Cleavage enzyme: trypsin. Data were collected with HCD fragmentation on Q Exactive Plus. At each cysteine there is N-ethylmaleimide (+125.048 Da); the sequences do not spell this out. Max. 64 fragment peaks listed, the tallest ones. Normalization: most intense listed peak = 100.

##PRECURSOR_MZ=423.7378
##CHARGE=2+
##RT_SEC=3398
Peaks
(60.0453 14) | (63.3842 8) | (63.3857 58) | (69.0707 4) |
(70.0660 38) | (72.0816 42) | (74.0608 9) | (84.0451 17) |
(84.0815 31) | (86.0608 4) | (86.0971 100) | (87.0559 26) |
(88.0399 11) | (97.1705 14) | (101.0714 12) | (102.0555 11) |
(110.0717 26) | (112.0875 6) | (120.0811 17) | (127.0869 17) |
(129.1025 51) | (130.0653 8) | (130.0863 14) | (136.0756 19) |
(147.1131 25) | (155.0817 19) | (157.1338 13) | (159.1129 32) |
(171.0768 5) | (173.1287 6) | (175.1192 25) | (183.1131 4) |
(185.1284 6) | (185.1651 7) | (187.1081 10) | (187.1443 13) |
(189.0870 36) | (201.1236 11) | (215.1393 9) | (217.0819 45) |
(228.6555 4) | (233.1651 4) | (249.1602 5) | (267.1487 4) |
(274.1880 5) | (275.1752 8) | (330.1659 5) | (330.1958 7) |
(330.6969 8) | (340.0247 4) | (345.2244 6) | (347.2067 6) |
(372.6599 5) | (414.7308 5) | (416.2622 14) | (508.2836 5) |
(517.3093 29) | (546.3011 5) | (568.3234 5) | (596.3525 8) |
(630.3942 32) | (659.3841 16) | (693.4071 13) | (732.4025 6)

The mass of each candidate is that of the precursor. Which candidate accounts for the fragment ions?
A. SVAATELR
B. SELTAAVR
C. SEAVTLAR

Candidate B, SELTAAVR. The number of matched b and y ions is 2 for A, 8 for B and 3 for C.

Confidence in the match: 0.99
Interpreted peaks: 60.0453 a1, 72.0816 Imm-V, 74.0608 Imm-T, 84.0451 Imm-E-H2O, 86.0971 Imm-L/I, 102.0555 Imm-E, 112.0875 Imm-R-NH3, 175.1192 y1, 189.0870 a2, 217.0819 b2, 274.1880 y2, 330.1659 b3, 345.2244 y3, 414.7308 precursor-H2O++, 416.2622 y4, 517.3093 y5, 630.3942 y6